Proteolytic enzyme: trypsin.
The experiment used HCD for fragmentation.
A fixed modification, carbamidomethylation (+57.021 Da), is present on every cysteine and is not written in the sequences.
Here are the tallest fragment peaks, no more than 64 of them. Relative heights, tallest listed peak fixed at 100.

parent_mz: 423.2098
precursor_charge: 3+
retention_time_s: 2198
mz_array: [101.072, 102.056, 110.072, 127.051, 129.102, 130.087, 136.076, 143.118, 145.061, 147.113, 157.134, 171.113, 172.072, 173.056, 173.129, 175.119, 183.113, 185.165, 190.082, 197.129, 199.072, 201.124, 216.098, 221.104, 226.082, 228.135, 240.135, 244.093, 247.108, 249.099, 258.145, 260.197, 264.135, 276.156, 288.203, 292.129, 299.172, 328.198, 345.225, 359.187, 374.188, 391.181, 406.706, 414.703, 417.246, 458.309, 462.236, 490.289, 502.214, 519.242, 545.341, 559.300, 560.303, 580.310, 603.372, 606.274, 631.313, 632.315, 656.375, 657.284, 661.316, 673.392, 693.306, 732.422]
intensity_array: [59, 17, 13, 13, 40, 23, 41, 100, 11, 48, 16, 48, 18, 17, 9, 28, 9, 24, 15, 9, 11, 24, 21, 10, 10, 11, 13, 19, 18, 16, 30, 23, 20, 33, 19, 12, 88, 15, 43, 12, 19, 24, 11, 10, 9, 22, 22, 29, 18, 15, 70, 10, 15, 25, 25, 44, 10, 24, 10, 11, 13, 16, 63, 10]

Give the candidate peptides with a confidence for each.
  AVQYLSSQDEK - 99%

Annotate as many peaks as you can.
101.072 imm. Q, 102.056 imm. E, 129.102 y1-H2O, 130.087 y1-NH3, 136.076 imm. Y, 143.118 a2, 147.113 y1, 171.113 b2, 258.145 y2-H2O, 276.156 y2, 299.172 b3, 391.181 y3, 462.236 b4, 502.214 y4-NH3, 519.242 y4, 606.274 y5, 693.306 y6

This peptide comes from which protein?
Plakophilin-1 (PKP1, Q13835), residues 250 to 260.

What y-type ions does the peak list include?
y1, y2, y3, y4, y5 and y6.

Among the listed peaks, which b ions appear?
b2, b3 and b4.